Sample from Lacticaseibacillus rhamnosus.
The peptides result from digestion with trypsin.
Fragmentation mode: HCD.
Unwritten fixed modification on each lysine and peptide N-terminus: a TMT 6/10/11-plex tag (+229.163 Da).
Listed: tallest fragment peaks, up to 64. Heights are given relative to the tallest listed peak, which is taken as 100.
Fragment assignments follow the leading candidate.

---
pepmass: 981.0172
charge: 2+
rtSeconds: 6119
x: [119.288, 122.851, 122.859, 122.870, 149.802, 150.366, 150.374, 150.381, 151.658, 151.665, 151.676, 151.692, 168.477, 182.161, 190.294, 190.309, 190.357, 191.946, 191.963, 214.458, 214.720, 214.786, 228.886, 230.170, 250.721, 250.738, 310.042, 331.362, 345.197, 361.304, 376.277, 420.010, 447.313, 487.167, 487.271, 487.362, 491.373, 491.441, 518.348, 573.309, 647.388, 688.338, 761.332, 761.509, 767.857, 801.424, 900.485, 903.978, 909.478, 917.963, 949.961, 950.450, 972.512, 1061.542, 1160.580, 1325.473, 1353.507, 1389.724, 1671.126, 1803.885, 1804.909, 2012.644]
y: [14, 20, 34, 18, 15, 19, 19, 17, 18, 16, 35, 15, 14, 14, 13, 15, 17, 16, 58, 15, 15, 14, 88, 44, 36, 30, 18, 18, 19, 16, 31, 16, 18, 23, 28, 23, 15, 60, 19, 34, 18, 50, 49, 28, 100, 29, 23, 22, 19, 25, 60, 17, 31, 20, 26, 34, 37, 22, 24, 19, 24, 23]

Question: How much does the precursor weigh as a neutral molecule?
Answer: 1960.020 Da, obtained as 2 × (m/z − 1.00728).

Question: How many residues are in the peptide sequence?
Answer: A total of 14 residues.

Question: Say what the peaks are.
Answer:
* 376.277 = y1
* 447.313 = y2
* 518.348 = y3
* 647.388 = y4
* 1061.542 = y8
* 345.197 = b1
* 573.309 = b3
* 688.338 = b4
* 801.424 = b5
* 900.485 = b6
* 972.512 = precursor-NH3²⁺
* 230.170 = whole tag

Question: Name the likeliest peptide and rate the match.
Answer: DIDDLVANNDEAAK, probability 0.99

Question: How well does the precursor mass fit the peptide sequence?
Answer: By calculation the m/z is 981.0150, which means an error of +2.2 ppm.

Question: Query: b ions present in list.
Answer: b1, b3, b4, b5 and b6.

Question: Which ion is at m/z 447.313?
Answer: The peak at m/z 447.313 is y2: the last 2 residues (AK), charge 1+.